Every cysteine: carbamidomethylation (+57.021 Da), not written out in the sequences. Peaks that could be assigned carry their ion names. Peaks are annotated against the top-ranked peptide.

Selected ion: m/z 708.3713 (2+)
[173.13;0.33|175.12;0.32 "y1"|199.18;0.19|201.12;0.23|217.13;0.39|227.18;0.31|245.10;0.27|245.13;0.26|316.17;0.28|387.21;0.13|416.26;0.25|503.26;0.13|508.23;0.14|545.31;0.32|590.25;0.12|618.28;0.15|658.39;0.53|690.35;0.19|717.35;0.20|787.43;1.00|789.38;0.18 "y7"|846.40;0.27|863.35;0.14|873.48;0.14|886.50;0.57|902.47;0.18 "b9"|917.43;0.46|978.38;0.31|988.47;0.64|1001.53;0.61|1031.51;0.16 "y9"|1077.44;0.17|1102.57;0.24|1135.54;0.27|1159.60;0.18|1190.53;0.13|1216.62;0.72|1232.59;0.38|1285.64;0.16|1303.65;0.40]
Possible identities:
1) GLTLELTSSQPNR (0.40)

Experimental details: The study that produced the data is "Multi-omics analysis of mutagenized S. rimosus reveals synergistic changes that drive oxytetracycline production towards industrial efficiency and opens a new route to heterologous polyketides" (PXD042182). The biological source of the sample is Streptomyces rimosus subsp. rimosus. The digestion used trypsin. Instrument | Q Exactive HF. The peak lists were processed by MaxQuant, which moves fragments of known charge to their 1+ m/z.